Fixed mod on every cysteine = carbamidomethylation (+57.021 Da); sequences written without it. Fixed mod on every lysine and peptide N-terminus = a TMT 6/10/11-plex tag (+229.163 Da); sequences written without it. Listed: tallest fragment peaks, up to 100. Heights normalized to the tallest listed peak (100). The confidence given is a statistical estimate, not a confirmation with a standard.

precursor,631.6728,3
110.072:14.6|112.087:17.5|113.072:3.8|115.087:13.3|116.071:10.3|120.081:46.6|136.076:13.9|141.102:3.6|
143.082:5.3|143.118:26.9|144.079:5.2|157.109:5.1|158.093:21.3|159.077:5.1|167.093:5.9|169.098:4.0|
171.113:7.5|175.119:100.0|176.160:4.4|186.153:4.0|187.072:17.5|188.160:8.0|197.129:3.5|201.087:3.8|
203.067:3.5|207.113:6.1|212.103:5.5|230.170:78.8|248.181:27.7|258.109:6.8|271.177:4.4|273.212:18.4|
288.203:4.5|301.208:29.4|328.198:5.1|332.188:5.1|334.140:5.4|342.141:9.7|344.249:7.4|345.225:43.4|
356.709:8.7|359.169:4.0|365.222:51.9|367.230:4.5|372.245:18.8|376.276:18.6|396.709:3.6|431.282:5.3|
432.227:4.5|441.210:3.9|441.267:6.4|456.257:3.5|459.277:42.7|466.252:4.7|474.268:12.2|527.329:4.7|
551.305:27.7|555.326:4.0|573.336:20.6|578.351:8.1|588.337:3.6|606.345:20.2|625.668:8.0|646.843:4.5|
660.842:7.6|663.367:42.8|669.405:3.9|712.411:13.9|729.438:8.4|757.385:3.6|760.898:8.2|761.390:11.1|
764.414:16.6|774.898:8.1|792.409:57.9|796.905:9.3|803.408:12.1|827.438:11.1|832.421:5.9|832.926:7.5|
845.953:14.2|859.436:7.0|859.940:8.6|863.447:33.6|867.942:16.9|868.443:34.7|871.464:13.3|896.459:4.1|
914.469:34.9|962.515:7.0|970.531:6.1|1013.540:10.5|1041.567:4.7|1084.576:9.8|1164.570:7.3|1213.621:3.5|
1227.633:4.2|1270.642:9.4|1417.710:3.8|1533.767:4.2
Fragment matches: 175.119 y1 +R, 288.203 y2 +L, 345.225 y3 +G, 474.268 y4 +E, 573.336 y5 +V, 729.438 y6 +R, 365.222 y6²⁺, 466.252 y8²⁺ +SD, 551.305 y10²⁺ +AV, 761.390 y14²⁺, 796.905 y15²⁺ +A, 301.208 b1 +A, 372.245 b2 +A, 459.277 b3 +S, 606.345 b4 +F, 663.367 b5 +G, 792.409 b6 +E, 863.447 b7 +A, 962.515 b8 +V, 1164.570 b10 +SD, 660.842 b11²⁺ +R, 774.898 b13²⁺ +VE, 803.408 b14²⁺ +G, 157.109 y1-H2O, 158.093 y1-NH3, 271.177 y2-NH3, 328.198 y3-NH3, 456.257 y4-H2O, 555.326 y5-H2O, 712.411 y6-NH3, 356.709 y6-NH3²⁺, 827.438 y7-NH3, 914.469 y8-NH3, 1013.540 y9-NH3, 1084.576 y10-NH3, 1213.621 y11-NH3, 1270.642 y12-NH3, 1417.710 y13-NH3, 441.267 b3-H2O, 588.337 b4-H2O, 273.212 a1, 344.249 a2, 431.282 a3, 578.351 a4, 764.414 a6, 625.668 prec-H2O³⁺, 143.118 internal AV-CO, 159.077 internal AS, 171.113 internal AV, 187.072 internal GE, 201.087 internal EA, 203.067 internal SD, 258.109 internal GEA, 334.140 internal FGE, 359.169 internal SDR, 112.087 imm(R-NH3), 120.081 imm(F), 230.170 cleaved tag
ID: AASFGEAVSDRVEGLR
Confidence in the match: firm
Mods: only the fixed ones | Calculated mass: 1891.9955 Da | Mass error: +0.6 ppm | Intensity explained: 75% | Cleavages seen: 14 of 15 | Measured neutral mass: 1891.997 Da

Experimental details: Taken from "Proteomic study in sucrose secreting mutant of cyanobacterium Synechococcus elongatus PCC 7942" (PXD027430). Organism(s): Synechococcus elongatus PCC 7942 = FACHB-805. Sample details: strain: PCC 7942. Protein cleavage by trypsin. MS instrument: Q Exactive HF.